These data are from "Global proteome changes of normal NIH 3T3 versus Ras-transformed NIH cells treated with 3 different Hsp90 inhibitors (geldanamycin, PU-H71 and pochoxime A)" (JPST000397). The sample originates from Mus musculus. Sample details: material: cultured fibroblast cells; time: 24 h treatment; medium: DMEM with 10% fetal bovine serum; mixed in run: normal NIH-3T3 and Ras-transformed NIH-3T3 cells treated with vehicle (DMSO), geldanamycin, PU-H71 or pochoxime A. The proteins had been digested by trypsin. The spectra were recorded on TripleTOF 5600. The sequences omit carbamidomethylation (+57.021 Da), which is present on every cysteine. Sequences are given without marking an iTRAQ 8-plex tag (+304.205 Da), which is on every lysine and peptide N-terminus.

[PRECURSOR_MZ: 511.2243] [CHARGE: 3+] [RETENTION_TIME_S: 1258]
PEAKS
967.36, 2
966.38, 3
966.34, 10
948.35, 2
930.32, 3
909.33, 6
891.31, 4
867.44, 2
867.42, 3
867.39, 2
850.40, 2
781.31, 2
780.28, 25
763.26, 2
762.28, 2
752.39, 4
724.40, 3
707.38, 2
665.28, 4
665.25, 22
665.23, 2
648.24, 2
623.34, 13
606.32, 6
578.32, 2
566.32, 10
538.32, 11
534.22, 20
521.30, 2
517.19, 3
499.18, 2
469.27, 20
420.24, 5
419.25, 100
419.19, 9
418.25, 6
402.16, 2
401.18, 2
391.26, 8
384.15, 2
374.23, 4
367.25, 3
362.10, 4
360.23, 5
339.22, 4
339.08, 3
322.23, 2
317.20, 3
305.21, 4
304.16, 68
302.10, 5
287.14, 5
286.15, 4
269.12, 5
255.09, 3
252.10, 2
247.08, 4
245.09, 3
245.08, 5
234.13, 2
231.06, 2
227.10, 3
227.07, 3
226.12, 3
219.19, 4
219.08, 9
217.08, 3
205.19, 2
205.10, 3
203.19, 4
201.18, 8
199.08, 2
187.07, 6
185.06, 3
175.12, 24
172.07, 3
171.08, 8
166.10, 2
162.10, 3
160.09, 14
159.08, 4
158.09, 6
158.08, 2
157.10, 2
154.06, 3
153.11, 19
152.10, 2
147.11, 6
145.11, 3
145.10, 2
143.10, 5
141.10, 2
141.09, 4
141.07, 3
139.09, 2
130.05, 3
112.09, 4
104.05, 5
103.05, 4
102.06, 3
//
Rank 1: NFGEDMDDER
How sure: 99%
PTMs: only the fixed ones
Theoretical neutral mass: 1530.6563 Da
Error: -3.4 ppm
Explained intensity: 67%
From protein: Polyadenylate-binding protein 1 (Pabpc1, P29341)
Taxon: Mus musculus
Measured neutral mass: 1530.651 Da
Residues the ladder does not order: none
Matched peaks: 175.12 y1; 304.16 y2; 419.19 y3; 534.22 y4; 665.25 y5; 780.28 y6; 909.33 y7; 966.34 y8; 419.25 b1; 566.32 b2; 623.34 b3; 752.39 b4; 867.42 b5; 158.09 y1-NH3; 286.15 y2-H2O; 287.14 y2-NH3; 401.18 y3-H2O; 402.16 y3-NH3; 517.19 y4-NH3; 648.24 y5-NH3; 762.28 y6-H2O; 763.26 y6-NH3; 891.31 y7-H2O; 948.35 y8-H2O; 606.32 b3-NH3; 850.40 b5-NH3; 391.26 a1; 538.32 a2; 724.40 a4; 159.08 int(GE-CO); 187.07 int(GE); 205.10 int(FG); 217.08 int(ED-CO); 219.08 int(DM-CO); 227.07 int(ED-H2O); 245.08 int(ED); 247.08 int(DM); 302.10 int(GED); 362.10 int(DMD); 102.06 imm. E; 104.05 imm. M; 112.09 imm. R-NH3; 305.21 intact tag